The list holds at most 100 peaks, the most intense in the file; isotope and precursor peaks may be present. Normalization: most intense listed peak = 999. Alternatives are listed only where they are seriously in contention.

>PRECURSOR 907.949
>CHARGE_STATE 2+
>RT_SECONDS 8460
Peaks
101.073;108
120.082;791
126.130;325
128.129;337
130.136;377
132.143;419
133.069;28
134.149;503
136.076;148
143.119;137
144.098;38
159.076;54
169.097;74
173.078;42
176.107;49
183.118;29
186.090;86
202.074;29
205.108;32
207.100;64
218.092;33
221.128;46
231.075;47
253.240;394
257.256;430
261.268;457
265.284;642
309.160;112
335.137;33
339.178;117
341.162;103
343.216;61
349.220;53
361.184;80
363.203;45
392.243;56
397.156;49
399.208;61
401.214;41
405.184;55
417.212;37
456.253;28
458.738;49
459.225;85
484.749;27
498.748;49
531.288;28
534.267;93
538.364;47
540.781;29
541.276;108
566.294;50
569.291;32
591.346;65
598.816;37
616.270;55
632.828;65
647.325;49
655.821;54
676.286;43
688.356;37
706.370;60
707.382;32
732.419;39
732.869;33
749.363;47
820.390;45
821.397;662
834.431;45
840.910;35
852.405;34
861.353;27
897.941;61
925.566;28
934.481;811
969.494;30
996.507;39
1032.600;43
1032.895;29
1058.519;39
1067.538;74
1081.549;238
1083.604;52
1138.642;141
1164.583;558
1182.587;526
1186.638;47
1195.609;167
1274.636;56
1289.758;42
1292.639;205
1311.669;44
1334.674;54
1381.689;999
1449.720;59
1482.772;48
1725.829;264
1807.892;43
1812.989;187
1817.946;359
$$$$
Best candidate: [TMTpro]-SAQDDIFTQAVNMA
Assignment confidence: 99%
Modifications: a TMTpro tag on the N-terminus
Chemical formula: C71[13C]7H124N18[15N]2O27S
Theoretical neutral mass: 1813.8841 Da
Share of listed intensity explained: 52%
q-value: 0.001
Protein: Glutamyl-tRNA(Gln) amidotransferase subunit A, mitochondrial (Qrsl1, G3GXJ1)
Location: 438-451
Precursor neutral mass: 1813.883 Da
Order not fixed by the main ion series: A2-Q3, Q9-A10, N12-M13
Fragment assignments: 120.08 [imm(F)] | 126.13 [tag reporter] | 128.13 [tag reporter] | 130.14 [tag reporter] | 132.14 [tag reporter] | 134.15 [tag reporter] | 335.14 [y3] | 392.24 [b1] | 591.35 [b3] | 616.27 [y6-17] | 688.36 [b4-18] | 706.37 [b4] | 821.40 [b5] | 934.48 [b6] | 1081.55 [b7] | 1164.58 [b8-18] | 1182.59 [b8] | 1292.64 [b9-18] | 1381.69 [b10] | 1725.83 [b13]

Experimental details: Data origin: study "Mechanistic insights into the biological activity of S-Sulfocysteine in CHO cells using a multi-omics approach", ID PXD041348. organism=Cricetulus griseus. Peptides were produced with trypsin as the protease. The measurements were made on timsTOF Pro.